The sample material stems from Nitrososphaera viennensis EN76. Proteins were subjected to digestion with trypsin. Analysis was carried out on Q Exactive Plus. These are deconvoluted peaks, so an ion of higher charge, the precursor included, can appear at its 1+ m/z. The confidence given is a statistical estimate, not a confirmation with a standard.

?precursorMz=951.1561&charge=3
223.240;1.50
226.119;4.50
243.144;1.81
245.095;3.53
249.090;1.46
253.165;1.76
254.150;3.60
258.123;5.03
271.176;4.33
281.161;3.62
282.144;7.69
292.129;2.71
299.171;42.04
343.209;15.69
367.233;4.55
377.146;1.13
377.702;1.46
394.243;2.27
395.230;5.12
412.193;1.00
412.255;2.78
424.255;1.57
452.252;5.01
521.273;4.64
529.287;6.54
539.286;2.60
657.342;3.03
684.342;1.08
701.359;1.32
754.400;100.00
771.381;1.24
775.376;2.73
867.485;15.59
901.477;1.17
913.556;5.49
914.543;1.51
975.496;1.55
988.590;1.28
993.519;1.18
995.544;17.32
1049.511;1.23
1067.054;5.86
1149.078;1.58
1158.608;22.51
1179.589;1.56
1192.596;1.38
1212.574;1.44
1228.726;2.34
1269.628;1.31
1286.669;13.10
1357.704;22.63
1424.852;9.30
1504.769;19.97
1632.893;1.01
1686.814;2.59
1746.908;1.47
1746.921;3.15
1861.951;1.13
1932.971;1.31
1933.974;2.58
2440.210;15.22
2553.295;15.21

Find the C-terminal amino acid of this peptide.
R, that is, arginine.

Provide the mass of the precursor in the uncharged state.
First m/z − 1.00728, then × 3: 2850.446 Da.

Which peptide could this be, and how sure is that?
QGILGSYSIADNKFAQYQIPQWPAR (prob. 99%)

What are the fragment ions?
343.209 -> y3 | 529.287 -> y4 | 657.342 -> y5 | 754.400 -> y6 | 377.702 -> y6(2+) | 867.485 -> y7 | 995.544 -> y8 | 1158.608 -> y9 | 1286.669 -> y10 | 1357.704 -> y11 | 1504.769 -> y12 | 1746.908 -> y14 | 1861.951 -> y15 | 1932.971 -> y16 | 1067.054 -> y18(2+) | 2440.210 -> y21 | 2553.295 -> y22 | 299.171 -> b3 | 412.255 -> b4 | 1269.628 -> y10-NH3 | 281.161 -> b3-H2O | 282.144 -> b3-NH3 | 394.243 -> b4-H2O | 395.230 -> b4-NH3 | 452.252 -> b5-NH3 | 539.286 -> b6-NH3 | 701.359 -> b7-H2O | 901.477 -> b9-H2O | 271.176 -> a3 | 226.119 -> int PQ | 243.144 -> int NK | 292.129 -> int QY | 1933.974 -> y16 13C

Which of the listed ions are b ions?
b3 and b4.

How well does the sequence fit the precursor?
Since the calculated m/z is 951.1557, the error works out to +0.4 ppm.

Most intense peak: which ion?
m/z 754.400 represents y6, namely the last 6 residues (PQWPAR), charge 1+.

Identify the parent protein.
Putative streptogramin lyase (NVIE_003330, A0A060HCR5), residues 117 to 141.